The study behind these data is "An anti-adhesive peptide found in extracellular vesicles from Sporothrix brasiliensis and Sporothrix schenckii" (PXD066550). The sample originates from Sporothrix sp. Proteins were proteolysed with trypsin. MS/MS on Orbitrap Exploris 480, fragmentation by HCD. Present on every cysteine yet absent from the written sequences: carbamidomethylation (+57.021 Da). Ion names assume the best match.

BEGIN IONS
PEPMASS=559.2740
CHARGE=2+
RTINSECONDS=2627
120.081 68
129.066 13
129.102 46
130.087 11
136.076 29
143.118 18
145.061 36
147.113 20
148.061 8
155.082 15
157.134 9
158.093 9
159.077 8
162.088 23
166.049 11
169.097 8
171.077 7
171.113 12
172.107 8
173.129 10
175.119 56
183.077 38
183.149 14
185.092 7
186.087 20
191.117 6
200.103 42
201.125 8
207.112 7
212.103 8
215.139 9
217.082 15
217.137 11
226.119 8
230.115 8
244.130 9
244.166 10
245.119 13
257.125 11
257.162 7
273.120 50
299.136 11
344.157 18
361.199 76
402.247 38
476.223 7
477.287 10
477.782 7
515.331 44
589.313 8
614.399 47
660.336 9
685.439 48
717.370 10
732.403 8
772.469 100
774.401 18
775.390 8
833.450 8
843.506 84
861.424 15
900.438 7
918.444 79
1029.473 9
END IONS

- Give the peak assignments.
  175.119 y1 +R, 361.199 y2 +W, 476.223 y3 +D, 589.313 y4 +L, 717.370 y6 +GA, 861.424 y8 +SG, 918.444 y9 +G, 200.103 b2 +AQ, 257.125 b3 +G, 344.157 b4 +S, 158.093 y1-NH3, 900.438 y9-H2O, 1029.473 y10-NH3, 183.077 b2-NH3, 172.107 a2, 186.087 int GGA, 273.120 int QGS

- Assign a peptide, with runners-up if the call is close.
  AQGSGGALDWR (prob. 99%)

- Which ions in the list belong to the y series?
  y1, y2, y3, y4, y6, y8 and y9.

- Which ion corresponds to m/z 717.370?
  m/z 717.370 represents y6, namely the last 6 residues (GALDWR), charge 1+.